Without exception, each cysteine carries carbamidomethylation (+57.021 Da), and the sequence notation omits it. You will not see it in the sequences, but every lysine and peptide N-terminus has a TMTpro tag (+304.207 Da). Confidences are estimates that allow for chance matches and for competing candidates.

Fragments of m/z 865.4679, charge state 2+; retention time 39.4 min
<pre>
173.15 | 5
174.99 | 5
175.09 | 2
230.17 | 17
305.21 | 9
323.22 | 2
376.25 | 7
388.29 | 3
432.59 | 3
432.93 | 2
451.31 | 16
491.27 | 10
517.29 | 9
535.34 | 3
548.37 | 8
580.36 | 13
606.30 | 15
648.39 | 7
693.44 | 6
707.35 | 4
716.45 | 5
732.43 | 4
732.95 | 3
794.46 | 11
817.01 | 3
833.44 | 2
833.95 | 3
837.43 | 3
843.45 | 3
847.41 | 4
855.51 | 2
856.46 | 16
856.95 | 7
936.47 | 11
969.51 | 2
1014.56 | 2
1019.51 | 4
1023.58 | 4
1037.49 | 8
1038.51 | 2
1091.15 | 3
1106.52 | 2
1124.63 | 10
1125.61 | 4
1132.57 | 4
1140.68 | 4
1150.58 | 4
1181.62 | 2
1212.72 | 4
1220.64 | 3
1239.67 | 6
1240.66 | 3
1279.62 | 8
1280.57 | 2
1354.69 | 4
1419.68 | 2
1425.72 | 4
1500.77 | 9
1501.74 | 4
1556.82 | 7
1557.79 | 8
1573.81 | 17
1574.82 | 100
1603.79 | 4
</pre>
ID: ADDTSAATIEK, 99%
Modifications: only the fixed ones
Monoisotopic mass: 1728.9391 Da
Precursor mass error: -10.3 ppm
Explained intensity: 34%
Order taken from the database: S5-T8
Ions assigned:
cleaved tag: 305.21
b1+: 376.25
y1+: 451.31
b2+: 491.27
y2+: 580.36
b3+: 606.30
y3+: 693.44
b4+: 707.35
b6-H2O+: 847.41
precursor-H2O++: 856.46
precursor-NH3++: 856.95
y7+: 1023.58
b8+: 1037.49
y8+: 1124.63
b9-H2O+: 1132.57
b9+: 1150.58
y9+: 1239.67
b10+: 1279.62
y10+: 1354.69

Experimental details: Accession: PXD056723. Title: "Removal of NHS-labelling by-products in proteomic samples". Species in the dataset: Homo sapiens and Bos taurus. The study develops a post-labelling treatment to reverse over-labelling of serine, threonine and tyrosine residues by NHS-ester isobaric (TMT) reagents, aiming to improve identification and quantitation. A BSA/casein digest was treated with methanol, ammonium hydroxide, hydroxylamine or methylamine, and TMTpro-labelled Expi293 human cell peptides were quenched with Tris, hydroxylamine or methylamine, then pooled and phospho-enriched to test compatibility with phosphopeptides. Recorded for this sample: strain: Expi293; material: cell line tryptic peptides; treatment: Tris quench. The digest was prepared with trypsin. Spectra from Orbitrap Ascend, fragmentation method HCD.